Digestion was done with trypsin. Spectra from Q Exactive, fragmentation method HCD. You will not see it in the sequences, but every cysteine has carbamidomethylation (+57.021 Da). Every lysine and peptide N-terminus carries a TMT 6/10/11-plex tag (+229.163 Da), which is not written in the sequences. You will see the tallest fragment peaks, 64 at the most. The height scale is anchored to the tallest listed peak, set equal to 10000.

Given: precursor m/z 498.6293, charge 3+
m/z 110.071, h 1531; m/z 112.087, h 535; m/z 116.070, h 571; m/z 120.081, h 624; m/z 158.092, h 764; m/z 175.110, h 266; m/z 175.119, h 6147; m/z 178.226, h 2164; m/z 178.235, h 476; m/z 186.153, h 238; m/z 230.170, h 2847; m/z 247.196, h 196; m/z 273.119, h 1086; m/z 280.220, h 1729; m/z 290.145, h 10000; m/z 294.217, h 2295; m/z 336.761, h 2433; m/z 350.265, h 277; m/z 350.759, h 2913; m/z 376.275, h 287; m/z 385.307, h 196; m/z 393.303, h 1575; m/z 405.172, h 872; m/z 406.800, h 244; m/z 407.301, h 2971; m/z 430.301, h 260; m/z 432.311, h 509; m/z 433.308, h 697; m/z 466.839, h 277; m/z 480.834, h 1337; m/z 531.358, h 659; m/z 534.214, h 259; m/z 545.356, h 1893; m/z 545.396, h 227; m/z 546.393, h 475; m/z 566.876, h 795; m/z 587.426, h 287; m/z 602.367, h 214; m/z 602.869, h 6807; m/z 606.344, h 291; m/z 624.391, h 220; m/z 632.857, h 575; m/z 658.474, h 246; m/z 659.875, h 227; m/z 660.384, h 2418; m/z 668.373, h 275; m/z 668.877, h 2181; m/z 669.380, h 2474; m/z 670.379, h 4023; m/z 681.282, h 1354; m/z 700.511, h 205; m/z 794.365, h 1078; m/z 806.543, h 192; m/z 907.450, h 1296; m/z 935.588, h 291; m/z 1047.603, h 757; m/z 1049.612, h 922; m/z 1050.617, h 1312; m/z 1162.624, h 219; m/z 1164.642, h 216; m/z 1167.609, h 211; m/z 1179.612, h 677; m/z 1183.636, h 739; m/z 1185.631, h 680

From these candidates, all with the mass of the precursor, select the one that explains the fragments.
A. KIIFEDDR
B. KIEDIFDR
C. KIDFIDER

A. Matched b and y ions by option: 16 for A, 10 for B and 8 for C.

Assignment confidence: 0.99
Peak annotations: y1 at 175.119; y2 at 290.145; y3 at 405.172; y4 at 534.214; y5 at 681.282; y6 at 794.365; y7 at 907.450; b1 at 587.426; b1²⁺ at 294.217; b2 at 700.511; b2²⁺ at 350.759; b3²⁺ at 407.301; b4²⁺ at 480.834; b5²⁺ at 545.356; b6²⁺ at 602.869; b7²⁺ at 660.384; y1-NH3 at 158.092; y2-NH3 at 273.119; immonium R-NH3 at 112.087; immonium F at 120.081; cleaved tag at 230.170